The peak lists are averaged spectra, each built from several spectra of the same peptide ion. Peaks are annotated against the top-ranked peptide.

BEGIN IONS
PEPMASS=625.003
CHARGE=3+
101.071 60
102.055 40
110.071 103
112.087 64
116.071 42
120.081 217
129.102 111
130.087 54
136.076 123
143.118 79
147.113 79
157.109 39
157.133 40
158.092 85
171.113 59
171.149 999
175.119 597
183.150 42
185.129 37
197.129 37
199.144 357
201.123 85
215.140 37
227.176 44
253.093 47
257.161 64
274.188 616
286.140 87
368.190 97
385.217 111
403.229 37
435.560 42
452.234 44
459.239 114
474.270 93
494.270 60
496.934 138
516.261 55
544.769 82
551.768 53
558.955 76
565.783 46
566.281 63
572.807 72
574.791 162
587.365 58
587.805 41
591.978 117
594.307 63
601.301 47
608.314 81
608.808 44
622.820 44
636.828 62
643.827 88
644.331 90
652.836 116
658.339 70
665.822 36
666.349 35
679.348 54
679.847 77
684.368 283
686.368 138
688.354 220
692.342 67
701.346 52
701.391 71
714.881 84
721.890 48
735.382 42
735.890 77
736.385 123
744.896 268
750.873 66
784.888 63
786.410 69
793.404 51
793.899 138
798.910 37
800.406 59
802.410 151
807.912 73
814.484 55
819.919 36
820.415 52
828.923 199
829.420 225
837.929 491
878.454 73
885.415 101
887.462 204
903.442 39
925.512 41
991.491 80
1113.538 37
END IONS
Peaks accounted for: 101.07: Imm-Q, 112.09: Imm-R-NH3, 143.12: internal-VA-CO, 157.11: y1-H2O, 157.13: internal-IA-CO, 158.09: y1-NH3, 171.11: internal-VA, 171.15: a2, 175.12: y1, 185.13: internal-IA, 197.13: internal-VP, 199.14: b2, 257.16: y2-NH3, 274.19: y2, 286.14: internal-VAD, 558.96: y16³⁺, 565.78: y10-H2O²⁺, 566.28: y10-NH3²⁺, 574.79: y10²⁺, 591.98: y17³⁺, 643.83: y12-H2O²⁺, 644.33: y12-H2O²⁺+i, 652.84: y12²⁺, 679.35: y13-H2O²⁺, 679.85: y13-NH3²⁺, 688.35: y13²⁺, 735.89: y14-H2O²⁺, 736.39: y14-NH3²⁺, 744.90: y14²⁺, 793.40: y15-H2O²⁺, 793.90: y15-NH3²⁺, 802.41: y15²⁺, 828.92: y16-H2O²⁺, 829.42: y16-NH3²⁺, 837.93: y16²⁺, 878.45: y17-H2O²⁺, 887.46: y17²⁺
Leading candidate: VVADIAGVPAQINIAEVR with a potassium ion in place of a proton (+37.956 Da); the site is not settled 99%

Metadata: Sample: Escherichia coli. The peptide ions were fragmented by HCD.